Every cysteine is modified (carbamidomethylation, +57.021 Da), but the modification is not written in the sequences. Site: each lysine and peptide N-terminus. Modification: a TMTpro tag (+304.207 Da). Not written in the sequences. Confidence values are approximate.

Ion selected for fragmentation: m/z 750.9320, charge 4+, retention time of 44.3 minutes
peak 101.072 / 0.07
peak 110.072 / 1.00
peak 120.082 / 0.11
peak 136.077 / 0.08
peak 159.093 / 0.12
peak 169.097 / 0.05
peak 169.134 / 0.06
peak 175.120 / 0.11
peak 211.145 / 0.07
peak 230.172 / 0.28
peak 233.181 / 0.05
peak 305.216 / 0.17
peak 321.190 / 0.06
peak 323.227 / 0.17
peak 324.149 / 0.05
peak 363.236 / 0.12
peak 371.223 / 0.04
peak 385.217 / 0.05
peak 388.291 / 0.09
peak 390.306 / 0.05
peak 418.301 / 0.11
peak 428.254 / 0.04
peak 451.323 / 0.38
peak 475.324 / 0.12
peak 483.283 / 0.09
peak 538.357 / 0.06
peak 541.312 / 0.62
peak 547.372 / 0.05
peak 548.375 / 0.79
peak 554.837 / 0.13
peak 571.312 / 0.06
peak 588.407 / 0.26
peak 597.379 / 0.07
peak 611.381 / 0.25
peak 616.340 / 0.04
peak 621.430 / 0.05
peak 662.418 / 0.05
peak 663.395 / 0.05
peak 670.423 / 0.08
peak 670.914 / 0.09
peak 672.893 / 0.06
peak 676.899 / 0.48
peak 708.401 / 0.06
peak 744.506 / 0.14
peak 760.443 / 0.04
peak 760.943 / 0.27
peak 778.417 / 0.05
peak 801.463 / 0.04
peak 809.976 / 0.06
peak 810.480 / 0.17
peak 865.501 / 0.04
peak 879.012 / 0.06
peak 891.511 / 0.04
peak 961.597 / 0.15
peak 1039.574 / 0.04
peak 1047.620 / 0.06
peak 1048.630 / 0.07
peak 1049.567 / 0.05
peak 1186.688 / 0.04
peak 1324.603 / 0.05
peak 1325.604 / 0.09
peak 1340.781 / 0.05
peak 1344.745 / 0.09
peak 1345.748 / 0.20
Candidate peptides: {"KQENLMPAVHWWQPVPK": "99%"}
Precursor mass error: -0.0 ppm; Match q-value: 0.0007; Source protein: Inactive C-alpha-formylglycine-generating enzyme 2 (Sumf2, Q8BPG6); Location: 114-130; Precursor neutral mass: 2999.699 Da; Order not fixed by the main ion series: K1-N4, P7-A8, W11-Q13, P14-V15
Peak annotations: y1 at 451.32, y2 at 548.38, y4 at 744.51, b4²⁺ at 554.84, b5²⁺ at 611.38, b6²⁺ at 676.90, b8²⁺ at 760.94, b9²⁺ at 810.48, b10²⁺ at 879.01, PA internal at 169.10, HW internal at 324.15, immonium Q at 101.07, immonium H at 110.07, immonium W at 159.09, cleaved tag at 305.22

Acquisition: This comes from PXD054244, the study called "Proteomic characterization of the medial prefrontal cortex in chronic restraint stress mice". The sample was sourced from Mus musculus. Recorded for this sample: material: medial prefrontal cortex. Proteins were cut into peptides with trypsin. Note that the instrument was Orbitrap Fusion Lumos.